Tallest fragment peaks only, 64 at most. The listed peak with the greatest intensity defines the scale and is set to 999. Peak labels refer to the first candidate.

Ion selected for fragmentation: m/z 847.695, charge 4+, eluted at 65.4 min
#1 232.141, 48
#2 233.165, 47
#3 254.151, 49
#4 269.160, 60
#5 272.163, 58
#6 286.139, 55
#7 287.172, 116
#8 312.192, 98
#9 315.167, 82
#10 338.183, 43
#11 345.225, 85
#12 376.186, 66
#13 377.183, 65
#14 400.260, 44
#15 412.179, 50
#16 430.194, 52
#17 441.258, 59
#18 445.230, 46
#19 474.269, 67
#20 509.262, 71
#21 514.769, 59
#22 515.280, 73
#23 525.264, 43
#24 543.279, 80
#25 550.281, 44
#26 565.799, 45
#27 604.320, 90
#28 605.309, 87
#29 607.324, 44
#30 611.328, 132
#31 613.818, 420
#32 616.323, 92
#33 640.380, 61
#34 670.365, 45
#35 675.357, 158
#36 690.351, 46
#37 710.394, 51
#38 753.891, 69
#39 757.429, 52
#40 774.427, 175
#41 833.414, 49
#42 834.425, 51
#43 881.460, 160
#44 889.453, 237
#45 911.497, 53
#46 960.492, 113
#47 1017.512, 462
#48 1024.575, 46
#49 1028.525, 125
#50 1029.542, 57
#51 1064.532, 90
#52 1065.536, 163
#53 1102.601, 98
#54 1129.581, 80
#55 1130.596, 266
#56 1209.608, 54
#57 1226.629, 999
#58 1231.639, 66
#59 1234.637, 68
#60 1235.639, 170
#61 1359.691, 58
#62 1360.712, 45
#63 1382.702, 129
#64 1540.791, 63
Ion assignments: y3 +VAR at 345.225, y4 +E at 474.269, y5 +H at 611.328, y6 +V at 710.394, y8 +GN at 881.460, y9 +F at 1028.525, y9²⁺ at 514.769, y10 +T at 1129.581, y11 +P at 1226.629, y11²⁺ at 613.818, y12²⁺ +I at 670.365, y15 +GSG at 1540.791, b4 at 441.258, b5 +Y at 604.320, b6 +A at 675.357, b6²⁺ at 338.183, b7 +V at 774.427, b8 +D at 889.453, b8²⁺ at 445.230, b9 +A at 960.492, b10 +G at 1017.512, b10²⁺ at 509.262, b11 +I at 1130.596, b11²⁺ at 565.799, b12 +T at 1231.639, b12²⁺ at 616.323, b13 +Q at 1359.691, b14²⁺ +F at 753.891, y11-NH3 at 1209.608, y11-NH3²⁺ at 605.309, b12-H2O²⁺ at 607.324, a11 at 1102.601, internal GIT-H2O at 254.151, internal GIT at 272.163, internal AVD at 286.139, internal IPT at 312.192, internal IGSG at 315.167, internal FLD at 376.186, internal VNY at 377.183
Potential peptides:
- RAVNYAVDAGITQFLDIGSGIPTFGNVHEVAR, probability 0.99
PTMs: none
Calculated monoisotopic mass: 3386.7371 Da
Intensity explained: 75%
Backbone bonds with an ion: 21 of 31
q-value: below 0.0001

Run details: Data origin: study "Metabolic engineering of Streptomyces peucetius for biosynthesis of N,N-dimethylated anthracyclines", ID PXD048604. The sample analysed here came from Streptomyces peucetius subsp. caesius. The industrial Streptomyces peucetius strain G001 was engineered with aclarubicin and rhodomycin pathway genes and a dnrS deletion to produce N,N-dimethylated anthracyclines. Label-free quantitative proteomics of the engineered strain MAG304, grown in E1 medium and harvested after 2, 3 or 4 days, was used to check whether the P450 DoxA is abundant enough. Cleavage enzyme: trypsin. Mass spectrometer: Q Exactive HF. Fragmentation method: HCD.